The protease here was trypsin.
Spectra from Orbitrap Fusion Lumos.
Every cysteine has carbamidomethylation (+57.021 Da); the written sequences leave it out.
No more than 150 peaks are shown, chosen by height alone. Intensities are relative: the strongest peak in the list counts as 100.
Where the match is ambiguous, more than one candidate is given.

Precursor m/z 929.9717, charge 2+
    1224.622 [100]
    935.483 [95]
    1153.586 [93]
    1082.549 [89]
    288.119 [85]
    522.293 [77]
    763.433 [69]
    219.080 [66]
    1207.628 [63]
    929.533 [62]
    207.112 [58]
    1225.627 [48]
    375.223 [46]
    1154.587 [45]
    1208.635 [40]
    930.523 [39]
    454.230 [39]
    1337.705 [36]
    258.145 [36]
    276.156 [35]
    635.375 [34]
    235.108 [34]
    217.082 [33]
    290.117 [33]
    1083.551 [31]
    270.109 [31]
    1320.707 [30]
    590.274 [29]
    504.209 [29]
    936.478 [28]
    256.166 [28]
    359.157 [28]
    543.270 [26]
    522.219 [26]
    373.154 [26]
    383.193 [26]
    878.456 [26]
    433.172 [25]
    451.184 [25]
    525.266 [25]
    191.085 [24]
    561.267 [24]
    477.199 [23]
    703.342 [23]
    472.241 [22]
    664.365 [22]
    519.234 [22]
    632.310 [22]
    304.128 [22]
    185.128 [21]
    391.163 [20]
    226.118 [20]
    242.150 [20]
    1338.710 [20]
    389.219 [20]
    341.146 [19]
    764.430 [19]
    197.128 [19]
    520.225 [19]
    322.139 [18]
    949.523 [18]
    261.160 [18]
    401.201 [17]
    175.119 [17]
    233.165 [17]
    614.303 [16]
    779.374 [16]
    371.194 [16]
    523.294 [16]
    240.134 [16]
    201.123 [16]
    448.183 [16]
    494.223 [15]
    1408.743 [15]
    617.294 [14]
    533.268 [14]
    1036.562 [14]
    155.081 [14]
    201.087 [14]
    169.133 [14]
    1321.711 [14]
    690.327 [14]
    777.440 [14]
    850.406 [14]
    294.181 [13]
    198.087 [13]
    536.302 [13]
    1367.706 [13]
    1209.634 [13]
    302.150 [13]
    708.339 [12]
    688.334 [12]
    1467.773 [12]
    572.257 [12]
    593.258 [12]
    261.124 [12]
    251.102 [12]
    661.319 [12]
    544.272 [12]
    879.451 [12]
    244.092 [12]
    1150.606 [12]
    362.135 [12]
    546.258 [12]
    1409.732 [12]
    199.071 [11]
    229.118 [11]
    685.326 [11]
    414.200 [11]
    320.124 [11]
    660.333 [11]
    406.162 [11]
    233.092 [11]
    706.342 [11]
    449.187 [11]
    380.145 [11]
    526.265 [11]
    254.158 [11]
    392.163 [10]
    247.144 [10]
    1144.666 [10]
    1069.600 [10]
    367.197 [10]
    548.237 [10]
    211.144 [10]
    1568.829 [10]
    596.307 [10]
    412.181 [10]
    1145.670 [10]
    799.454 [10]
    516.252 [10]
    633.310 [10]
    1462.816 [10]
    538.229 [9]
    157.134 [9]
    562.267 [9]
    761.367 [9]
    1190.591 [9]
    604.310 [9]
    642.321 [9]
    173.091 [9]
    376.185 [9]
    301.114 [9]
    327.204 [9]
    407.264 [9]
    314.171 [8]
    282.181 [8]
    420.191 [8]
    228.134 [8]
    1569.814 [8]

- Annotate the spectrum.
  y2+ +EK 276.156 | y3+ +V 375.223 | y4+ +F 522.293 | y5+ +L 635.375 | y7+ +GA 763.433 | y8+ +D 878.456 | y9+ +G 935.483 | y10+ +F 1082.549 | y11+ +A 1153.586 | y12+ +A 1224.622 | y13+ +L 1337.705 | y14+ +A 1408.743 | b2+ +AY 235.108 | b3+ +S 322.139 | b4+ +E 451.184 | b5+ +A 522.219 | b7+ +LA 706.342 | y2-H2O+ 258.145 | y10-NH3++ 533.268 | b3-H2O+ 304.128 | b4-H2O+ 433.172 | b5-H2O+ 504.209 | b6-H2O+ 617.294 | b7-H2O+ 688.334 | a2+ 207.112 | a5+ 494.223 | int. AL-CO 157.134 | int. EA-CO 173.091 | int. AL 185.128 | int. SE-H2O 199.071 | int. EA 201.087 | int. VE-CO 201.123 | int. SE 217.082 | int. VE 229.118 | int. YS-H2O 233.092 | int. LF-CO 233.165 | int. GAL 242.150 | int. DGA 244.092 | int. FV 247.144 | int. YS 251.102 | int. ALA 256.166 | int. LF 261.160 | int. SEA-H2O 270.109 | int. SEA 288.119 | int. GDGA 301.114 | int. EAL 314.171 | int. FGD 320.124 | int. ALAA 327.204 | int. YSE-H2O 362.135 | int. FVE 376.185 | int. YSE 380.145 | int. GALF 389.219 | int. AFGD 391.163 | int. SEAL 401.201 | int. AFGD 13C 392.163 | y4+ 13C 523.294 | y7+ 13C 764.430 | y9+ 13C 936.478 | y10+ 13C 1083.551 | y11+ 13C 1154.587 | y12+ 13C 1225.627 | y13+ 13C 1338.710

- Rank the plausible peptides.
  AYSEALAAFGDGALFVEK (very strong)

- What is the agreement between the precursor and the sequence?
  The mass error is +7.5 ppm, as the calculated m/z is 929.9647.

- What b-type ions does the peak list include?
  b2, b3, b4, b5 and b7.